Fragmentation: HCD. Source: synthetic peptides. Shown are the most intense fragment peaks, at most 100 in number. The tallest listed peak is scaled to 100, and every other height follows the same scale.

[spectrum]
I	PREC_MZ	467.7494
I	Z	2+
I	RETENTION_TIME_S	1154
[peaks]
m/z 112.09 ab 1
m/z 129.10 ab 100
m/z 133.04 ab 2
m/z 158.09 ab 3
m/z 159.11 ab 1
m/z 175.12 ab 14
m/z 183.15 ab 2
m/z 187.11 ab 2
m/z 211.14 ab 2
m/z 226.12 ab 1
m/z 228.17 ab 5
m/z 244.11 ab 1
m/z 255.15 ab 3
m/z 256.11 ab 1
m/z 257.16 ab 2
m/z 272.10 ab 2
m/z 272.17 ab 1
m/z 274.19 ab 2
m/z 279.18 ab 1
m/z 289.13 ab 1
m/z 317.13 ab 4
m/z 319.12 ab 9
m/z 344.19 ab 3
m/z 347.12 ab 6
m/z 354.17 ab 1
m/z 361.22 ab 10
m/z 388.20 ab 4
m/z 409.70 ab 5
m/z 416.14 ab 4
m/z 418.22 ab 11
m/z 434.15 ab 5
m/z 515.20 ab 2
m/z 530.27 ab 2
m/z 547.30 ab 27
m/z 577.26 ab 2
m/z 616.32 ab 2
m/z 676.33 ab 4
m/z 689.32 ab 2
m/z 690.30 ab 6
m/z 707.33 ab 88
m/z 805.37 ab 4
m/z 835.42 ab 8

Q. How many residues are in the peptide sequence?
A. 7 residues in total.

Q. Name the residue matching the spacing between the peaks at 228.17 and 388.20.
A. The residue mass of cysteine (C) with carbamidomethylation is 160.03, which matches the gap of 160.03.

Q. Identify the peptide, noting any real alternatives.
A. VKC[Carbamidomethyl]WSVR, very high, 99%

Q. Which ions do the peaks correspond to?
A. imm R-NH3 = 112.09, imm C(cam) = 133.04, y1-NH3 = 158.09, internal SV-CO = 159.11, y1 = 175.12, internal SV = 187.11, b2-NH3 = 211.14, b2 = 228.17, y2-NH3 = 257.16, y2 = 274.19, internal KC[Carbamidomethyl] = 289.13, internal C[Carbamidomethyl]W-CO = 319.12, y3-NH3 = 344.19, internal C[Carbamidomethyl]W = 347.12, y5^2 = 354.17, y3 = 361.22, b3 = 388.20, y6-NH3^2 = 409.70, internal C[Carbamidomethyl]WS-H2O = 416.14, y6^2 = 418.22, internal C[Carbamidomethyl]WS = 434.15, y4-NH3 = 530.27, y4 = 547.30, y5-H2O = 689.32, y5-NH3 = 690.30, y5 = 707.33, y6 = 835.42